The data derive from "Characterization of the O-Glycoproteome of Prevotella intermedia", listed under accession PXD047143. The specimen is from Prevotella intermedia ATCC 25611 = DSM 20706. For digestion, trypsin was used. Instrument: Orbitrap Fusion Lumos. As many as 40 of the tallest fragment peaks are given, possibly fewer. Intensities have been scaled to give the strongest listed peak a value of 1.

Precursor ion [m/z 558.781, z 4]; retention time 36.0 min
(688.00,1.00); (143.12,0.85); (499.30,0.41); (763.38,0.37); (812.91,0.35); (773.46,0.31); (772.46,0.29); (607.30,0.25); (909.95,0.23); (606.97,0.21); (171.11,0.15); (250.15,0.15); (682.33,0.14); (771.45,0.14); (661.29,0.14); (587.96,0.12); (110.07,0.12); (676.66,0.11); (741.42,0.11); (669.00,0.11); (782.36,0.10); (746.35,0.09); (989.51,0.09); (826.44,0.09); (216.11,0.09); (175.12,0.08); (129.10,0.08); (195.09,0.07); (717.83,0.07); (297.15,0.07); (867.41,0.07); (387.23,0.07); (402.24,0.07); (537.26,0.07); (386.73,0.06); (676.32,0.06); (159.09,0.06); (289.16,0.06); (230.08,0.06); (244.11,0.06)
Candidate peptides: {"GLGWGHVFNHRDDLEPINR": "99%"}
Mods: none; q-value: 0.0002; Measured neutral mass: 2231.095 Da; Peptide ends: one end was not made by the enzyme; Order not fixed by the main ion series: G1-L2, F8-D13, L14-E15
Interpreted peaks:
175.12,y1
289.16,y2
402.24,y3
499.30,y4
250.15,y4++
741.42,y6
763.38,y12++
812.91,y13++
587.96,y14+++
909.95,y15++
606.97,y15+++
669.00,y16+++
688.00,y17+++
171.11,b2
746.35,b13++
867.41,b15++
143.12,a2
195.09,GH internal
216.11,GW-CO internal
244.11,GW internal
110.07,Imm-H
159.09,Imm-W
607.30,y15+++ isotope